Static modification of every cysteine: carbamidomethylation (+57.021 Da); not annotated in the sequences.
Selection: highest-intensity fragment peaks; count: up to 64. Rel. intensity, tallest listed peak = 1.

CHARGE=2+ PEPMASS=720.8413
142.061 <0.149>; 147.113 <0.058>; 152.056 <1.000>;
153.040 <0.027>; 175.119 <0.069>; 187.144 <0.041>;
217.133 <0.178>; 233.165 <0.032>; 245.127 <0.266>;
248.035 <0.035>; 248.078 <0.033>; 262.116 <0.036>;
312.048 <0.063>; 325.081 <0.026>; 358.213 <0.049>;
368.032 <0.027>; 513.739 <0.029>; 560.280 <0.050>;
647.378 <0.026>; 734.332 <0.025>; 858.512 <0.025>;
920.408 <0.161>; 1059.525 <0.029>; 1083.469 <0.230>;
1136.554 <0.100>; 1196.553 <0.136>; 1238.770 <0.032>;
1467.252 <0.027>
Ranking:
#1 PFLYGETSQNER - highly likely, 90%
Mods: none | Elemental formula: C63H93N17O22 | Monoisotopic mass: 1439.6681 Da | Precursor error: -0.0 ppm | Intensity explained: 39% | Cleavages seen: 5 of 11 | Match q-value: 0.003 | From protein: General transcription and DNA repair factor IIH helicase/translocase subunit XPB (xpb-1, Q95PZ4) | Residues: 591-602 | Observed mass: 1439.668 Da
Annotation: 175.119: y1 +R; 734.332: y6; 920.408: y8 +GE; 1083.469: y9 +Y; 1196.553: y10 +L; 245.127: b2 +PF; 358.213: b3 +L; 560.280: b5-H2O; 217.133: a2

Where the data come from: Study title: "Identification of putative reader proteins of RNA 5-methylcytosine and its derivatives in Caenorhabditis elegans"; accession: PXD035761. Sample from Caenorhabditis elegans. Recorded for this sample: material: whole worm lysate, RNA bait pulldown; time: gravid adult; medium: NGM plates with E. coli HB101. The digesting enzyme was trypsin. Instrument used: Q Exactive. Processing: isotope clusters collapsed and converted to charge 1; other peaks left as measured.